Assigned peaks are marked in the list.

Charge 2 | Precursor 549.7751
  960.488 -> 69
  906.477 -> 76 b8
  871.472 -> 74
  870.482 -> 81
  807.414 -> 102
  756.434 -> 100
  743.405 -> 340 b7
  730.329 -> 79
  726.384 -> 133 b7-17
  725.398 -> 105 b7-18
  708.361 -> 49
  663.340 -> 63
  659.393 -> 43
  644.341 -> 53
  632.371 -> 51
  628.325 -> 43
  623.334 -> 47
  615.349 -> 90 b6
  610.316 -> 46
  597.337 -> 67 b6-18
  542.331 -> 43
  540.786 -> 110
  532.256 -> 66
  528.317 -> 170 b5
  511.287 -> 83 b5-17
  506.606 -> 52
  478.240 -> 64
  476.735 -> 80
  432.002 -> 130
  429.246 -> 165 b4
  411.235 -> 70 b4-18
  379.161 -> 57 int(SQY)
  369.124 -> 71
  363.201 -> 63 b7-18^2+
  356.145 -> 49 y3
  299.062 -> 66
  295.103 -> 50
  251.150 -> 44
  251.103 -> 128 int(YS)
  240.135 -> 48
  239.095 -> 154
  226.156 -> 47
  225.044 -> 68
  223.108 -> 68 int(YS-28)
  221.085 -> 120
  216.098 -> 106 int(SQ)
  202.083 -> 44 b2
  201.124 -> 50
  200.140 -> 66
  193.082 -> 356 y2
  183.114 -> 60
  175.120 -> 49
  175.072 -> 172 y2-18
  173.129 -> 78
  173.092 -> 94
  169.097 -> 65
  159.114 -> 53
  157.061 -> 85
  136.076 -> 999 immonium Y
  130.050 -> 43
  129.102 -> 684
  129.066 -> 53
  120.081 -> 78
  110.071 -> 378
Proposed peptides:
- NSKVVSQYSS, probability 99%
Calculated mass: 1097.5353 Da | Precursor error: +0.3 ppm | Bond coverage: 6 of 9 | Protein: T-complex protein 1 subunit delta (CCT4, P50991) | Residues: 172-181 | Taxon: Homo sapiens | Precursor neutral mass: 1097.536 Da | Stretches of unproven order: N1-S2, K3-V4

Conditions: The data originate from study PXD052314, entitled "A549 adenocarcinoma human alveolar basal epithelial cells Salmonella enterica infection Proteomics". The study's record names Escherichia coli and Homo sapiens. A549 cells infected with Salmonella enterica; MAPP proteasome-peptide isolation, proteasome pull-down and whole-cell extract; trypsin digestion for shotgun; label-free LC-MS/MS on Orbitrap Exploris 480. Experimental condition: strain: A549; material: cells. The samples were not digested with a protease. The peptide ions were fragmented by HCD; the mass spectrometer was Orbitrap Exploris 480.